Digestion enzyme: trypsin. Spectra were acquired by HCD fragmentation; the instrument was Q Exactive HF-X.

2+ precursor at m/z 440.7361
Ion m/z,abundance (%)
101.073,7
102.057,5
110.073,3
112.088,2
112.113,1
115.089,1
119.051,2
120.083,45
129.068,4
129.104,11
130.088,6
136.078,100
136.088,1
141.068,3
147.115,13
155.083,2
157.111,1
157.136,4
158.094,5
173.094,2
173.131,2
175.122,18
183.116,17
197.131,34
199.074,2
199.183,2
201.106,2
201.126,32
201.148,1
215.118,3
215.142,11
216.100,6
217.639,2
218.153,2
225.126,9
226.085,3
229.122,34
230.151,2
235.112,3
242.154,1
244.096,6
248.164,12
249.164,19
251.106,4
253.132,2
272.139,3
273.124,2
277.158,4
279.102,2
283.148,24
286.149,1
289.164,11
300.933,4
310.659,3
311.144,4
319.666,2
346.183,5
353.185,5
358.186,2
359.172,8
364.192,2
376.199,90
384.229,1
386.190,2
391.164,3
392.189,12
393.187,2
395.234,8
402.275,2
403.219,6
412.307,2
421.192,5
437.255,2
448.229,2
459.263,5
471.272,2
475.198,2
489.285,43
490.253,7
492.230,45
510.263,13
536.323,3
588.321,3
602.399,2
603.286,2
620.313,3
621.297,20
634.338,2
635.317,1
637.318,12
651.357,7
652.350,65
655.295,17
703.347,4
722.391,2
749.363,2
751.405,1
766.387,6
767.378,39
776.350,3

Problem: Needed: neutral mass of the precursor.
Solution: 879.458 Da, calculated as (m/z − 1.00728) × 2.

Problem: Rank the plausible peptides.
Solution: LDYISGGR
Probability: 99%

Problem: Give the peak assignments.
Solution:
- imm(R-NH3), 112.088
- imm(Y), 136.078
- y1-H2O, 157.111
- y1-NH3, 158.094
- y1, 175.122
- a2, 201.126
- y2-NH3, 215.118
- b2, 229.122
- YI-CO internal, 249.164
- DY-CO internal, 251.106
- y3-NH3, 272.139
- YI internal, 277.158
- DY internal, 279.102
- y3, 289.164
- y4-H2O, 358.186
- y4-NH3, 359.172
- a3, 364.192
- y4, 376.199
- b3, 392.189
- y5-H2O, 471.272
- y5, 489.285
- y6-H2O, 634.338
- y6-NH3, 635.317
- y6, 652.350
- y7-H2O, 749.363
- y7, 767.378

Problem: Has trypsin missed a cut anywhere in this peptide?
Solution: Missed cleavages: none.

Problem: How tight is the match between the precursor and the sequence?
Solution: A theoretical m/z of 440.7298 puts the error at +14.3 ppm.